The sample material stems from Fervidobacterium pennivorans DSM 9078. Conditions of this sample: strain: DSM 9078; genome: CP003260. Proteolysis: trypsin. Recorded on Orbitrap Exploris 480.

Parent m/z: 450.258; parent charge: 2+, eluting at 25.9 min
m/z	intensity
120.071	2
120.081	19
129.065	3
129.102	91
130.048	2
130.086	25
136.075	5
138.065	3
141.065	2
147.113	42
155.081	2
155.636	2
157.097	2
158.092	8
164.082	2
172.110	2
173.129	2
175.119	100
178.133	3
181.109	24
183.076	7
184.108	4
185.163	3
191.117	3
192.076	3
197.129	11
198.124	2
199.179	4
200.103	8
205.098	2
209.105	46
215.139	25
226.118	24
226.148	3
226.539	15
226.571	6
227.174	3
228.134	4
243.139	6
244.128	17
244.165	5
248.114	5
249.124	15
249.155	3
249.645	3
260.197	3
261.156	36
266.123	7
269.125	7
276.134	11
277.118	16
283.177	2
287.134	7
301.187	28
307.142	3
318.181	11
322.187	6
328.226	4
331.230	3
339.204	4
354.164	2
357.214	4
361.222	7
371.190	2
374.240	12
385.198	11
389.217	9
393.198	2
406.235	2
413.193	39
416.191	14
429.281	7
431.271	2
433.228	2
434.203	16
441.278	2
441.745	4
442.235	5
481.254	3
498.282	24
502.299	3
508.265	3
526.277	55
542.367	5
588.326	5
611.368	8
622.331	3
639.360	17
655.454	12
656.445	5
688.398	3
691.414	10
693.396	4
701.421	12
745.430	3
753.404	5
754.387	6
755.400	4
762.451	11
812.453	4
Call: HAGFIINK
Certainty: 0.99
PTMs: none
Formula: C42H66N12O10
Calculated mass: 898.5025 Da
Bond coverage: 7 of 7
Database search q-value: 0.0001
Protein match: UDP-N-acetylenolpyruvoylglucosamine reductase (murB, H9UBK7)
Residues: 271-278
Measured neutral mass: 898.501 Da
Interpreted peaks: y1 (147.113); y2 (261.156); y3 (374.240); y4(2+) (244.165); y6 (691.414); y7 (762.451); b2 (209.105); b3 (266.123); b4 (413.193); b5 (526.277); b6 (639.360); b7 (753.404); y1-18 (129.102); y1-17 (130.086); y2-17 (244.128); y3-17 (357.214); y7-17 (745.430); b3-18 (248.114); b5-18 (508.265); a2 (181.109); a4 (385.198); a5 (498.282); a6 (611.368); precursor-17(2+) (441.745); internal AGF (276.134); internal GFI (318.181); internal AGFI (389.217); F immonium (120.081)